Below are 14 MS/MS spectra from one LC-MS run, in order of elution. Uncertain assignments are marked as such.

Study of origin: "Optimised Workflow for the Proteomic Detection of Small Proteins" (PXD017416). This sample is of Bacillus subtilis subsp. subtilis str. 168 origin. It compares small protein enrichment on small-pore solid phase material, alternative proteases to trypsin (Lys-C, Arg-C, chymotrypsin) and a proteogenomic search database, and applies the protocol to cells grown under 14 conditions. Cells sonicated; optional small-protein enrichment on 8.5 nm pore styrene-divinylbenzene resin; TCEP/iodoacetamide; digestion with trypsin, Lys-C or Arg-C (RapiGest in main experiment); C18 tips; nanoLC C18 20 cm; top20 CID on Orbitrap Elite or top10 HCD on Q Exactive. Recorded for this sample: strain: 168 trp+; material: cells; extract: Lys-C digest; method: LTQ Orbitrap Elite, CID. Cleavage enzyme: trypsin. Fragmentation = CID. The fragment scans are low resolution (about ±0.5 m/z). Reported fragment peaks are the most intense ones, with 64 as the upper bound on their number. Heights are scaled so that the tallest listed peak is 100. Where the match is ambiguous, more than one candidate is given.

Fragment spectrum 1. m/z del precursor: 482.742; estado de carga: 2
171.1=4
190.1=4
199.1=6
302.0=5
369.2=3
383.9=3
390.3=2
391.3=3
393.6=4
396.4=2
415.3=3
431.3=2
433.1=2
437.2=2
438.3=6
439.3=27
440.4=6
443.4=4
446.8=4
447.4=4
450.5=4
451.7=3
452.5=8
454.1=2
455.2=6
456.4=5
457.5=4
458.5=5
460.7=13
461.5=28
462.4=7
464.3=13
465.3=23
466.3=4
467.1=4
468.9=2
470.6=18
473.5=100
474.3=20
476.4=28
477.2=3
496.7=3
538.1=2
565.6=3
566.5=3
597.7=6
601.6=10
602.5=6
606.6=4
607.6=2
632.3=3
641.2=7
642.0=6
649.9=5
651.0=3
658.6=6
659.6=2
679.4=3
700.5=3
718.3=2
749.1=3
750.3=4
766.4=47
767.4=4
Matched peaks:
ion	m/z
y1 +K[Carbamyl]	190.1
y5	679.4
y6 +S	766.4
b2 +VV	199.1
a2	171.1
prec-H2O++	473.5
y6 isotope	767.4
Sequence: VVSDKMDK[Carbamyl] [65%]; alternatively VVSDK[Carbamyl]MDK [25%]
Same sequence; the site is what is uncertain.

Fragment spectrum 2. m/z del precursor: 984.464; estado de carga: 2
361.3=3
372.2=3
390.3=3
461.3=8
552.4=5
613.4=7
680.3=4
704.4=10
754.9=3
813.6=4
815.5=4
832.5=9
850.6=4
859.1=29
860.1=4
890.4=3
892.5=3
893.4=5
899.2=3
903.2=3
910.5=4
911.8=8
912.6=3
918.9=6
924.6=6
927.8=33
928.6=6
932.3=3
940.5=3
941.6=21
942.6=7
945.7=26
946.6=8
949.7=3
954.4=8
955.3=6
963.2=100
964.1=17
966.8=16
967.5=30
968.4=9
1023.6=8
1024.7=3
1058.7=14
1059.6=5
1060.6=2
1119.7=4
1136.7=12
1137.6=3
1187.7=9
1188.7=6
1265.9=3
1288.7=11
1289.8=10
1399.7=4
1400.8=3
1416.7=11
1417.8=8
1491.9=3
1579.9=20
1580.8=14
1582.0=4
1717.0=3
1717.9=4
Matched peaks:
ion	m/z
y4	390.3
y5 +A	461.3
y7 +NE	704.4
y8 +Q	832.5
y9 +I	945.7
y10 +L	1058.7
y11 +E	1187.7
y12 +T	1288.7
y13 +Q	1416.7
y14 +Y	1579.9
y15 +H	1717.0
y15++	859.1
y16++ +H	927.8
b4	552.4
b5 +Q	680.3
b7 +TE	910.5
b8 +L	1023.6
b9 +I	1136.7
y8-NH3	815.5
y13-NH3	1399.7
b7-H2O	892.5
b7-NH3	893.4
b9-NH3	1119.7
a3	361.3
y9 isotope	946.6
b8 isotope	1024.7
y10 isotope	1059.6
b9 isotope	1137.6
y11 isotope	1188.7
y12 isotope	1289.8
y13-NH3 isotope	1400.8
y13 isotope	1417.8
y14 isotope	1580.8
y15 isotope	1717.9
Sequence: [Carbamyl]-AHHYQTELIQNEAGGEK [80%]; alternatively other [20%]

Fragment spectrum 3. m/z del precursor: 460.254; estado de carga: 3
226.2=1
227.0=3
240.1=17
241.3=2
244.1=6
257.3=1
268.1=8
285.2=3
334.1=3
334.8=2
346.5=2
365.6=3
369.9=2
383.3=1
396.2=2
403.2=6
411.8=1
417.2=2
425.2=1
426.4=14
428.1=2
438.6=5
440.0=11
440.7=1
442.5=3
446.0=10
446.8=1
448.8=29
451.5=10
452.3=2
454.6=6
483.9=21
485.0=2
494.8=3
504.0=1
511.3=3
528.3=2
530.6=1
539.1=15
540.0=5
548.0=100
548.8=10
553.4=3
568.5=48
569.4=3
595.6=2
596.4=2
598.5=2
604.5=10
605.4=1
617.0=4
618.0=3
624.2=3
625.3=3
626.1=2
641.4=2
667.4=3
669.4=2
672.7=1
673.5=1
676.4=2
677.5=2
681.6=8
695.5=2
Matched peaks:
ion	m/z
y4	553.4
y5 +N	667.4
y6++ +A	369.9
y7++ +L	426.4
y8++ +D	483.9
y9++ +Q	548.0
y10++ +L	604.5
b10++	617.0
b4-NH3	511.3
b9++ or y9-H2O++	539.1
Sequence: K[Carbamyl]LQDLANSYRK [50%]; alternatively [Carbamyl]-KLQDLANSYRK [40%]
Same sequence; the site is what is uncertain.

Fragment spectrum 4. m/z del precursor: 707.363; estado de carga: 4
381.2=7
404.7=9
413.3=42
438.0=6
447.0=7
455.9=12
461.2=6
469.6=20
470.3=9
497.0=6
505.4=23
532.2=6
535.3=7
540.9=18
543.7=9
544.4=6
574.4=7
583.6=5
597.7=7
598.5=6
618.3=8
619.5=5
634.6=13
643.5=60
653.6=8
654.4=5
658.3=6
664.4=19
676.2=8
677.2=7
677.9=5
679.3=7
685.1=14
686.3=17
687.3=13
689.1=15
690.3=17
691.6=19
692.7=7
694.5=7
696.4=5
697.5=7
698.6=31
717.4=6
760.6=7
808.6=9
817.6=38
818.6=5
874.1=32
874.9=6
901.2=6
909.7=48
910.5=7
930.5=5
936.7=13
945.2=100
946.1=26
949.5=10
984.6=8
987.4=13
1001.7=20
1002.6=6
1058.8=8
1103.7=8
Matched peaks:
ion	m/z
y12++	653.6
y14++ +TL	760.6
y15++ +N	817.6
y16++ +L	874.1
y17++ +A	909.7
y18++ +A	945.2
y19++ +I	1001.7
y20++ +N	1058.8
b4	574.4
b6++ +HN	413.3
b7++ +I	469.6
b8++ +A	505.4
b9++ +A	540.9
Sequence: [Carbamyl]-M[Oxidation]RINHNIAALNTLNRLSSNNSASQK [75%]; alternatively other [25%]

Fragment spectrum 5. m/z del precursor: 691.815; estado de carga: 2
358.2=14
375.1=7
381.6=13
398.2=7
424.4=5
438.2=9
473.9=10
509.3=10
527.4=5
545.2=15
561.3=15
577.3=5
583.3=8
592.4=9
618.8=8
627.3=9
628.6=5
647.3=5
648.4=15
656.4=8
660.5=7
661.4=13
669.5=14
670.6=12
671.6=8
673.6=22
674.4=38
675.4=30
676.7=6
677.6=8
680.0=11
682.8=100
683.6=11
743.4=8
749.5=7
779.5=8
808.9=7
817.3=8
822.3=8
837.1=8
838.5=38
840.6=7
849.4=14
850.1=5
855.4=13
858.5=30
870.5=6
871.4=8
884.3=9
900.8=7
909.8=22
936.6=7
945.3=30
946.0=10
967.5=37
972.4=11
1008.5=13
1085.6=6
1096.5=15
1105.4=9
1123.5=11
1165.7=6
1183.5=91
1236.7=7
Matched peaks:
ion	m/z
y3 +DLK	375.1
y4 +W	561.3
y5 +N	675.4
y6 +Y	838.5
y7 +E	967.5
y8 +E	1096.5
y9 +S	1183.5
y9++	592.4
b5	545.2
b7 +YN	822.3
b8 +W	1008.5
b9 +D	1123.5
y3-NH3	358.2
y9-H2O++	583.3
b4-H2O	398.2
b9-H2O	1105.4
prec-H2O++	682.8
Sequence: [Carbamidomethyl]-AASEEYNWDLK [60%]; alternatively other [40%]

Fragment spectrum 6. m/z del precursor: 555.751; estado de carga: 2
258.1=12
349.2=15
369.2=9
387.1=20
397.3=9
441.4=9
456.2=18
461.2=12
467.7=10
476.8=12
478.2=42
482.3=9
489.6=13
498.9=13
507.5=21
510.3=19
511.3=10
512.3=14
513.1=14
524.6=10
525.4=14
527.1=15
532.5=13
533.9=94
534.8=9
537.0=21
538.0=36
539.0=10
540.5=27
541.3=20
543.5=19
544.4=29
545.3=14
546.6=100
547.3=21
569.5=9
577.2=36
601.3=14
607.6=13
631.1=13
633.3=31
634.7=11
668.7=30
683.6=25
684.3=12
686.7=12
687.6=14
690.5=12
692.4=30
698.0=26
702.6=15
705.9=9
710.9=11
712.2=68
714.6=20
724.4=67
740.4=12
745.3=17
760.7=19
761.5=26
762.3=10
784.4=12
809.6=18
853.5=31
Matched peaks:
ion	m/z
y3 +DSK	349.2
y4 +E	478.2
y5 +V	577.2
y6 +F	724.4
y7 +E	853.5
y8++ +V	476.8
b2 +[Carbamyl]-DV	258.1
b3 +E	387.1
b5 +FV	633.3
b3-H2O	369.2
prec-H2O++	546.6
Sequence: [Carbamyl]-DVEFVEDSK [85%]; alternatively other [15%]

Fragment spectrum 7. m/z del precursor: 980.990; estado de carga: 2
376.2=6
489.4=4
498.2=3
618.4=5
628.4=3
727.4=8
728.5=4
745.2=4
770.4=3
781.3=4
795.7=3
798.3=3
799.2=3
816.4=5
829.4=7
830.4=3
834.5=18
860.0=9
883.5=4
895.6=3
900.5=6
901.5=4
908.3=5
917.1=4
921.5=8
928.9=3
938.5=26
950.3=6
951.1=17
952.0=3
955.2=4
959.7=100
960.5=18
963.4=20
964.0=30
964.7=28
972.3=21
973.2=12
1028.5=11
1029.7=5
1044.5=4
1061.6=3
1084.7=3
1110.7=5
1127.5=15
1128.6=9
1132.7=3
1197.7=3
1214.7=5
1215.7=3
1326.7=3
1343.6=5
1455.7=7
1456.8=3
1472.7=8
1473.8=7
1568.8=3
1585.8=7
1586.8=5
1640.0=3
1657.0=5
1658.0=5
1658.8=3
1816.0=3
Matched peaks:
ion	m/z
y4	376.2
y5 +I	489.4
y6 +E	618.4
y8 +SE	834.5
y10 +QV	1061.6
y11 +A	1132.7
b7	829.4
b8 +A	900.5
b9 +Q	1028.5
b10 +V	1127.5
b11 +S	1214.7
b12 +E	1343.6
b13 +E	1472.7
b15 +IA	1657.0
y8-H2O	816.4
b8-NH3	883.5
b10-NH3	1110.7
b11-NH3	1197.7
b12-NH3	1326.7
b13-NH3	1455.7
b14-NH3	1568.8
prec-H2O++	972.3
b7 isotope	830.4
b8 isotope	901.5
b9 isotope	1029.7
b10 isotope	1128.6
b11 isotope	1215.7
b13-NH3 isotope	1456.8
b13 isotope	1473.8
b15 isotope	1658.0
Sequence: [Carbamyl]-SNNSNRLAQVSEEIAGTK [80%]; alternatively other [20%]

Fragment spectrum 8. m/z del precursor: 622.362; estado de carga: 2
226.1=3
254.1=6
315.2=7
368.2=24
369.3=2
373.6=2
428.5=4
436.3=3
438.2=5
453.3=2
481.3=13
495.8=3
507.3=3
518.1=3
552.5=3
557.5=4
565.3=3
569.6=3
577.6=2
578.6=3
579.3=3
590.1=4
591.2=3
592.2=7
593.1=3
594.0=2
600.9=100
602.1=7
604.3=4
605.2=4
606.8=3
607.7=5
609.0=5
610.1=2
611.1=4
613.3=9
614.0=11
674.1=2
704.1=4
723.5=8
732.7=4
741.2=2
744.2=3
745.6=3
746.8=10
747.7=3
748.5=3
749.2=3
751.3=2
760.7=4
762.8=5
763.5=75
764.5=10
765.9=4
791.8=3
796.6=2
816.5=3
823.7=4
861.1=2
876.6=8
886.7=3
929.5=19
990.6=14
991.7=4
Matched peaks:
ion	m/z
y3 +PAK	315.2
y5 +HL	565.3
y7 +PT	763.5
y8 +I	876.6
y9 +N	990.6
b2 +[Carbamyl]-PI	254.1
b3 +N	368.2
b4 +I	481.3
b7 +PTH	816.5
b8 +L	929.5
a4	453.3
prec-H2O++	613.3
b3 isotope	369.3
y7 isotope	764.5
y9 isotope	991.7
Sequence: [Carbamyl]-PINIPTHLPAK [85%]; alternatively other [15%]

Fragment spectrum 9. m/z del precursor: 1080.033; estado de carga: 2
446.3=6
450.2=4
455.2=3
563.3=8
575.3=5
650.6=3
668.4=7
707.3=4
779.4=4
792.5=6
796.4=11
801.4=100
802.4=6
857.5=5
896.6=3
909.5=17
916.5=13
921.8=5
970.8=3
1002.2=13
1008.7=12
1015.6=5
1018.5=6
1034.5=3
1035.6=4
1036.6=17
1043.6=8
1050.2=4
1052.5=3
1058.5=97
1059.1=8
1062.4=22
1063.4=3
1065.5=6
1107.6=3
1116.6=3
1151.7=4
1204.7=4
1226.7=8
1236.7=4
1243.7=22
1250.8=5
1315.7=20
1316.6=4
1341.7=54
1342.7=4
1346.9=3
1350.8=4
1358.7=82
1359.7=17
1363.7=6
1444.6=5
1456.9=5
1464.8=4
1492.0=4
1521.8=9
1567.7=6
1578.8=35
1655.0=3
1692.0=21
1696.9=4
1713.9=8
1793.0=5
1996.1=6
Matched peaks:
ion	m/z
y4	446.3
y5 +E	575.3
y7 +PE	801.4
y8 +D	916.5
y13	1456.9
b10	1043.6
b12 +TV	1243.7
b13 +D	1358.7
b12-NH3	1226.7
b13-NH3	1341.7
b15-NH3	1567.7
b19-NH3	1996.1
y7 isotope	802.4
b13-NH3 isotope	1342.7
b13 isotope	1359.7
Sequence: [Carbamyl]-AAMETGVARITVDPEEVAEK [30%]; alternatively other [70%]

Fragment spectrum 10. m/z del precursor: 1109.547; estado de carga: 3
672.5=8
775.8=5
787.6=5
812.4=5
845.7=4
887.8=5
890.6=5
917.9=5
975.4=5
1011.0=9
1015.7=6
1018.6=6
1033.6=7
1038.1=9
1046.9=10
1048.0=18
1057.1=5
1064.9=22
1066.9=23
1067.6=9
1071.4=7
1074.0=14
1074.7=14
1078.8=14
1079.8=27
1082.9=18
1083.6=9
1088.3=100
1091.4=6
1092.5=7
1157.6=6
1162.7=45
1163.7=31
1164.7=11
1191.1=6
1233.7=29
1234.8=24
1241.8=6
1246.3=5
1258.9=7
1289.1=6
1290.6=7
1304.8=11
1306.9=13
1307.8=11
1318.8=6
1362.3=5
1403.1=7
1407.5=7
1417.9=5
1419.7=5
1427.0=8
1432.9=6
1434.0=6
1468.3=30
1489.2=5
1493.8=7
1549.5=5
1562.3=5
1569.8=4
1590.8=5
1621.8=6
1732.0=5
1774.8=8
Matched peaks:
ion	m/z
y8	845.7
y11 +GPY	1162.7
y12 +A	1233.7
y13 +A	1304.8
y14 +Q	1432.9
y21++	1011.0
y25++	1246.3
y28++ +QSV	1403.1
b14	1493.8
b16 +GA	1621.8
b18++ +TG	890.6
b21++ +DQA	1048.0
b22++ +A	1082.9
b25++ +GPY	1241.8
b27++ +IQ	1362.3
b29++ +IV	1468.3
b31++ +ST	1562.3
b32++ +G	1590.8
b12-NH3	1290.6
b22-H2O++	1074.0
y11 isotope	1163.7
y12 isotope	1234.8
y14 isotope	1434.0
Sequence: HDGIVQSVN[Deamidated]QDIADGATGDQAAGPYIQIVSTGK [45%]; alternatively HDGIVQSVNQ[Deamidated]DIADGATGDQAAGPYIQIVSTGK [20%]; alternatively HDGIVQ[Deamidated]SVNQDIADGATGDQAAGPYIQIVSTGK [10%]; alternatively HDGIVQSVNQDIADGATGDQ[Deamidated]AAGPYIQIVSTGK [10%]
Same sequence; the site is what is uncertain.

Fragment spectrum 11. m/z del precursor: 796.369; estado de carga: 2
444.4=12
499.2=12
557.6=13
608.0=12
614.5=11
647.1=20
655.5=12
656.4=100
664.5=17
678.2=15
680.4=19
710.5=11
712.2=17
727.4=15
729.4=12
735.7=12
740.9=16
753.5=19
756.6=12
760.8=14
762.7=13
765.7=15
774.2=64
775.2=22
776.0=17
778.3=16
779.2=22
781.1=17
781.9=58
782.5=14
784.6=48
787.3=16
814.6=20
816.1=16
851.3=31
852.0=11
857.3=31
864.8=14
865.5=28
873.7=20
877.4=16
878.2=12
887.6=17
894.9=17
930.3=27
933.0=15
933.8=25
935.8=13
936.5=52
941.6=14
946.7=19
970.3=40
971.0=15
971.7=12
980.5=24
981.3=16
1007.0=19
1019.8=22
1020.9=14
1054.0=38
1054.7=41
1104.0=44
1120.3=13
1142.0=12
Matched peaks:
ion	m/z
y6	656.4
y7 +A	727.4
y8 +G	784.6
b7	865.5
b8 +A	936.5
y4-H2O	444.4
y13++ or y7-NH3	710.5
Sequence: [Carbamyl]-EMFDELGAPPSDIK [35%]; alternatively other [65%]

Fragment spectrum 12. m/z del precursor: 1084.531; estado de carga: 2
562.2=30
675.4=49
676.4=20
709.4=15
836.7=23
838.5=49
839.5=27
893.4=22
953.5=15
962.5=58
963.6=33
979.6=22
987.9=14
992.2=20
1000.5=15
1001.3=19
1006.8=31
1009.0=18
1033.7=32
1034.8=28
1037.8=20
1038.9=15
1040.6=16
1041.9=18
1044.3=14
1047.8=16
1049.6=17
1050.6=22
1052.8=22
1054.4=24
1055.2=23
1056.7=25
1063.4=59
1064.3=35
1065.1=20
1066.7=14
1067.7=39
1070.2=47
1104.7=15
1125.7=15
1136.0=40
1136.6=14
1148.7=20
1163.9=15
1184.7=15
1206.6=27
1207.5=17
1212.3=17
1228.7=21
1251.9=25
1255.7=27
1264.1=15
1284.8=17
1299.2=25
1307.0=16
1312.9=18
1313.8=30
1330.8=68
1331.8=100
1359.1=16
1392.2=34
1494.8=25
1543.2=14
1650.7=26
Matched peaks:
ion	m/z
y9	962.5
y10 +A	1033.7
y11 +A	1104.7
y13 +PE	1330.8
y18++	1006.8
b4	562.2
b5 +L	675.4
b6 +Y	838.5
b10	1206.6
b5 isotope	676.4
b6 isotope	839.5
y9 isotope	963.6
b10 isotope	1207.5
Sequence: [Carbamyl]-IEFELYPEAAPGTVANFEK [40%]; alternatively other [60%]

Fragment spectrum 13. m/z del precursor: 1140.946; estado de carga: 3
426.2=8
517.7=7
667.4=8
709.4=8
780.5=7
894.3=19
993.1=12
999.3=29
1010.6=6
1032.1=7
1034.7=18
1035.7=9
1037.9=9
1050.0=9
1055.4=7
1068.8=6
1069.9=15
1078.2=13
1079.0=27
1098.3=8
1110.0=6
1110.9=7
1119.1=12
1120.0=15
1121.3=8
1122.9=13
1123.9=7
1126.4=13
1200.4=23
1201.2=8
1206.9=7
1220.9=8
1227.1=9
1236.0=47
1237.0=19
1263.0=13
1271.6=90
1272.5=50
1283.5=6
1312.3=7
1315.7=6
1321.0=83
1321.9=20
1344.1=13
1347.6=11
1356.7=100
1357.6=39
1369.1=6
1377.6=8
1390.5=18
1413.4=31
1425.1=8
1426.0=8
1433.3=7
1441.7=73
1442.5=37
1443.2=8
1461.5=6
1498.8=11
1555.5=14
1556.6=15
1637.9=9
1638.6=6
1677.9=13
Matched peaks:
ion	m/z
y9	1034.7
y16++	894.3
y18++ +VV	993.1
y19++ +L	1050.0
y20++ +G	1078.2
y22++ +DE	1200.4
y23++ +A	1236.0
y25++ +VA	1321.0
y26++ +A	1356.7
y28++ +GI	1441.7
y29+++ +I	999.3
y30++ +D	1555.5
b3 +FYD	426.2
b6 +IGI	709.4
b7 +A	780.5
b27-H2O++	1443.2
b24++ or y24++	1271.6
y9 isotope	1035.7
Sequence: FYDIGIAVAADEGLVVPVVRDADRLTFAGIEK with an M+1 precursor [90%]

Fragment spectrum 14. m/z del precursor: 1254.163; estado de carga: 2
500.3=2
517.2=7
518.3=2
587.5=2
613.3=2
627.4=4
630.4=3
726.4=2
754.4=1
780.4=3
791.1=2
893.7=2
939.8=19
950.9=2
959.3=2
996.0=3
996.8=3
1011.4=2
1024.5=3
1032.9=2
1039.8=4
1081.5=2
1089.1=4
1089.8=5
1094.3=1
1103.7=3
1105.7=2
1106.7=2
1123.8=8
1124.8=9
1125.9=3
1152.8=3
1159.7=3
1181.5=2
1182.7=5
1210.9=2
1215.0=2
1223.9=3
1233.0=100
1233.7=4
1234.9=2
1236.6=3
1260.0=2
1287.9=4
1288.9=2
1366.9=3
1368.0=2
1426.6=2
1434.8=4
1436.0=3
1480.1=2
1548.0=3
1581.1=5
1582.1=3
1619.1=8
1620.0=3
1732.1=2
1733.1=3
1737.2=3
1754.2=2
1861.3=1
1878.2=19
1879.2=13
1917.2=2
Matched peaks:
ion	m/z
y8	1039.8
y9 +I	1152.8
y11 +DV	1366.9
y13 +TL	1581.1
y16 +PAE	1878.2
y16++	939.8
b4	517.2
b5 +L	630.4
b15	1754.2
b16 +Y	1917.2
b19++ +FIA	1124.8
b7-H2O	780.4
b10-H2O	1123.8
b15-NH3	1737.2
b4 isotope	518.3
y11 isotope	1368.0
y13 isotope	1582.1
y16 isotope	1879.2
Sequence: [Carbamyl]-TGEWLPAETLDVIREYFIAIK [80%]; alternatively other [20%]